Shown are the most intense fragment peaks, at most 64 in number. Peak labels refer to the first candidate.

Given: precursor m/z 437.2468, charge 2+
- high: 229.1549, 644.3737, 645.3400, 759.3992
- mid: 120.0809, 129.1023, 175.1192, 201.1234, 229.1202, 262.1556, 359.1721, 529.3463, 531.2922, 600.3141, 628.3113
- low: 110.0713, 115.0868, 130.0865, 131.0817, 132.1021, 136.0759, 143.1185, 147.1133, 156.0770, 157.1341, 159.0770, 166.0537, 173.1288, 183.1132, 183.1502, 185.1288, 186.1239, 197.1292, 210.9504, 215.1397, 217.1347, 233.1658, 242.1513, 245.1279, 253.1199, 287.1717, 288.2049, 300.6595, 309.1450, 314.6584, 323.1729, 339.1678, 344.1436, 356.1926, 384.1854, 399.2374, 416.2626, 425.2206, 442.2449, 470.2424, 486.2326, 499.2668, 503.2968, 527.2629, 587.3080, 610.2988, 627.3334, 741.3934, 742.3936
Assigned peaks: y1 +R (175.1192), y2 +I (288.2049), y3 +Q (416.2626), y4 +L (529.3463), y5 +D (644.3737), y6 +D (759.3992), b2 +LD (229.1202), b3 +D (344.1436), y3-17 (399.2374), y6-18 (741.3934), a2 (201.1234), y6-18 isotope (742.3936)
ID: LDDLQIR selected as M+1
Confidence: highly likely
Close rivals: none
Mods: none; Theoretical neutral mass: 871.4763 Da; Explained intensity: 28%; Measured neutral mass: 872.479 Da (M+1 peak)

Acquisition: The sample derives from Danio rerio. The sample: material: gut; genotype: wild type. The protein sample was treated with trypsin for digestion. Fragment spectra were generated by HCD and measured on Orbitrap Exploris 480.